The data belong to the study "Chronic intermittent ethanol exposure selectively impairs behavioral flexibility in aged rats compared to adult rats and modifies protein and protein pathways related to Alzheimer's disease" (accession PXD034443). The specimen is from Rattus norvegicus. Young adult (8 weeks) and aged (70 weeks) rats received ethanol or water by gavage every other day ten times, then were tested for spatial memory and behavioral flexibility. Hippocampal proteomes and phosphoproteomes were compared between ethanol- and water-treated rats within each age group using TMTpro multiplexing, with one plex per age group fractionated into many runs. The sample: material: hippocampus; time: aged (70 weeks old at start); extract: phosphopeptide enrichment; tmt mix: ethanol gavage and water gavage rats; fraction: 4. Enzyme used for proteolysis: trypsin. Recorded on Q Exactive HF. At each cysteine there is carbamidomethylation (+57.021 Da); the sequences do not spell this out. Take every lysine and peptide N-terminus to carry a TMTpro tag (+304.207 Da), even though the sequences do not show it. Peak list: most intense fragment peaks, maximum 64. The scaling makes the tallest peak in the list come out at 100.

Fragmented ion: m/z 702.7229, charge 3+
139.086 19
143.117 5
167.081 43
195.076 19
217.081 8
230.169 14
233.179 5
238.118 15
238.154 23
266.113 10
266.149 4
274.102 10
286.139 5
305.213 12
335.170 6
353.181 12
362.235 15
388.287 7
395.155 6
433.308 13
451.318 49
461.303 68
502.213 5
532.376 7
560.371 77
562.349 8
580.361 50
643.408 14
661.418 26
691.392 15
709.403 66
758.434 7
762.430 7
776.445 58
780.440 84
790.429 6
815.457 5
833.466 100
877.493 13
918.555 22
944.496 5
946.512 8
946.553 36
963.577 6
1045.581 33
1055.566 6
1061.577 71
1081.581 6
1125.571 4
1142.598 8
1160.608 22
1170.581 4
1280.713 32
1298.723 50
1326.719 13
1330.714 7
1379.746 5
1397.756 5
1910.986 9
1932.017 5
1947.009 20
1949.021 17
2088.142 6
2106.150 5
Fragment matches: 451.318: y1 +K, 580.361: y2 +E, 709.403: y3 +E, 780.440: y4 +A, 877.493: y5 +P, 362.235: b1 +G, 461.303: b2 +V, 560.371: b3 +V, 661.418: b4 +T, 758.434: b5 +N[-17.0265], 815.457: b6 +G, 1326.719: b11, 1397.756: b12 +A, 562.349: y2-H2O, 691.392: y3-H2O, 762.430: y4-H2O, 946.512: y6-H2O, 1045.581: y7-H2O, 1160.608: y8-H2O, 1330.714: y10-H2O, 643.408: b4-H2O, 1379.746: b12-H2O, 433.308: a2, 532.376: a3, 1298.723: a11, 2106.150: parent, 286.139: GLD internal, 305.213: tag ion
Interpretation: GVVTN[-17.0265]GLDVSPAEEK (0.75)